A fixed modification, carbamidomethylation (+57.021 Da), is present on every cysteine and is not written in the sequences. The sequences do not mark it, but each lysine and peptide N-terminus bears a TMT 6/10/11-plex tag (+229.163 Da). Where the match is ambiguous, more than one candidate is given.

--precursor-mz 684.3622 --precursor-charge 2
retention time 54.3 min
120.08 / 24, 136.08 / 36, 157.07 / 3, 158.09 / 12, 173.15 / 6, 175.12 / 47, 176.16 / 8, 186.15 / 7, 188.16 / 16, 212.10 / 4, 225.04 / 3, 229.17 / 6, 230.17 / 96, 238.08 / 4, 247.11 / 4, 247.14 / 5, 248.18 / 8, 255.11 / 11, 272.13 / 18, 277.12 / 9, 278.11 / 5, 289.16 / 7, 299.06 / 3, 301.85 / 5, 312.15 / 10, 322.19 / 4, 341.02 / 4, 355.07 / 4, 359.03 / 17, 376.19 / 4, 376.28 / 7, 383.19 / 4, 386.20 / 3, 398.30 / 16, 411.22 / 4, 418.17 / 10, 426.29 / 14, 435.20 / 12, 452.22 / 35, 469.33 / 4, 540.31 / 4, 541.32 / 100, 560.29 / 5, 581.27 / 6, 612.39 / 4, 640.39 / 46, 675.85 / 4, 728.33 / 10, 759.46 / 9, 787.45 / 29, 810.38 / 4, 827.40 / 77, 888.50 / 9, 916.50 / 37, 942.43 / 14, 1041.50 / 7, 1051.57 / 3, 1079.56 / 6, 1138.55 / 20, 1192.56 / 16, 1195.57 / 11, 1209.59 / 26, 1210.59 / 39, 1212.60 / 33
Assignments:
120.08 imm. F
136.08 imm. Y
158.09 y1-NH3
175.12 y1
230.17 cleaved tag
247.14 int. VF
272.13 y2-NH3
277.12 int. FE
278.11 int. YN
289.16 y2
376.19 int. VFE
398.30 a2
426.29 b2
435.20 y3-NH3
452.22 y3
541.32 b3
581.27 y4
612.39 a4
640.39 b4
675.85 precursor-NH3 2+
728.33 y5
759.46 a5
787.45 b5
810.38 y6-NH3
827.40 y6
888.50 a6
916.50 b6
942.43 y7
1041.50 y8
1051.57 a7
1079.56 b7
Sequences that fit:
#1 PVDVFEYNR (confidence 99%)
PTMs: only the fixed ones | Chemical formula: C60[13C]4H95N14[15N]O18 | Mass error: +1.1 ppm | Share of listed intensity explained: 69% | Bond coverage: 8 of 8 | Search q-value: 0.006 | Order taken from the database: none

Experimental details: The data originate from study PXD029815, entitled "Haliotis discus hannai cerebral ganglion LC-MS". Species sampled: Haliotis discus hannai. Digest: trypsin. Setup: LTQ FT, HCD.